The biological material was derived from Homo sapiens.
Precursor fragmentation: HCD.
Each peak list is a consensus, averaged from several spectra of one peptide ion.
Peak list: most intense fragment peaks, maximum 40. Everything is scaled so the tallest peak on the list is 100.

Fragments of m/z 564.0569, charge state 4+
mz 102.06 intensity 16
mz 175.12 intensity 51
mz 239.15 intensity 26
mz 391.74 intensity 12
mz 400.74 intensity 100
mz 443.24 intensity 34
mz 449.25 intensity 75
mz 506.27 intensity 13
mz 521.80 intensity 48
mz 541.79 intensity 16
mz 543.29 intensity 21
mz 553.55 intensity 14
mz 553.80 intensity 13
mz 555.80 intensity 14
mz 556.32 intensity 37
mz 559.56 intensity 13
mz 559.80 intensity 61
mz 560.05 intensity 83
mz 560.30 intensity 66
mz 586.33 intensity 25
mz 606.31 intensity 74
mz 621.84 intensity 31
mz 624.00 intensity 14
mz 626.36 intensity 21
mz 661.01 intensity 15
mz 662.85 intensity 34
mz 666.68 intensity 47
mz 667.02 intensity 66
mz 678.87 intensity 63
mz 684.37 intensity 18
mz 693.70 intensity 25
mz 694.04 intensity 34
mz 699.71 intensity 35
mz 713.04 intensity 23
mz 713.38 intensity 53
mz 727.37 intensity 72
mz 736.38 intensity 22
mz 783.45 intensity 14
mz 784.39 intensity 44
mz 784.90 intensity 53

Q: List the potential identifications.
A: VRQLERDNAELENLIRER
Certainty: very strong, 99%

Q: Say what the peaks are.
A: 102.06 E immonium, 175.12 y1, 239.15 b2-NH3, 391.74 b6++, 400.74 y6++, 443.24 y3-NH3, 449.25 b7++, 506.27 b8++, 521.80 y8++, 541.79 b9++, 543.29 y13+++, 556.32 y4-NH3, 559.56 parent-H2O++++, 559.80 parent-NH3++++, 560.05 parent-NH3++++ iso1, 560.30 parent-NH3++++ iso2, 586.33 y9++, 606.31 b10++, 621.84 y10++, 624.00 y15+++, 626.36 b5, 662.85 b11++, 666.68 y16+++, 667.02 y16+++ iso1, 678.87 y11++, 693.70 b17+++, 694.04 b17+++ iso1, 727.37 b12++, 736.38 y12++, 783.45 y6-NH3, 784.39 b13++, 784.90 b13++ iso1

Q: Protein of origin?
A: Keratin, type I cuticular Ha1 (KRT31, Q15323), residues 74 to 91; it is shared, with other genes numbering 2.